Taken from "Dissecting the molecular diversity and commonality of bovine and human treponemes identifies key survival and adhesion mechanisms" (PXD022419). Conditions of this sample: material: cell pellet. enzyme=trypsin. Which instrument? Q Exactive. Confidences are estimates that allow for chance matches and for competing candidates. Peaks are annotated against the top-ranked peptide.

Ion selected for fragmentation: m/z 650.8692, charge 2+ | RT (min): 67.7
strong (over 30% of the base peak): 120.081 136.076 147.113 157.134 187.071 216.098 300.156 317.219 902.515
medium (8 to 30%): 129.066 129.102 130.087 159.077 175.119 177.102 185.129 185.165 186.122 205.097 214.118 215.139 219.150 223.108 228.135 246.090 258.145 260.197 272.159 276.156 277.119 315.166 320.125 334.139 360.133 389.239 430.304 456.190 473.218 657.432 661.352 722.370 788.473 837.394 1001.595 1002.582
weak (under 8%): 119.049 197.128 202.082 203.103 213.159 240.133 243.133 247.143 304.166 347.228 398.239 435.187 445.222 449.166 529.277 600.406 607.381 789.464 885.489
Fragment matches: 147.113 y1 +K, 260.197 y2 +I, 317.219 y3 +G, 430.304 y4 +I, 600.406 y6 +GL, 657.432 y7 +G, 788.473 y8 +M, 902.515 y9 +N, 1001.595 y10 +V, 187.071 b2 +DA, 300.156 b3 +I, 129.102 y1-H2O, 130.087 y1-NH3, 885.489 y9-NH3, 159.077 a2, 272.159 a3, 228.135 int. GGL, 246.090 int. MGG, 360.133 int. NMGG, 398.239 int. AIVN
Assignment: DAIVNMGGLIGIK, probability 99%
PTMs: none | Formula: C57H101N15O17S | Explained intensity: 41% | Bonds covered: 10 of 12 | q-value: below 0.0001 | Neutral mass: 1299.724 Da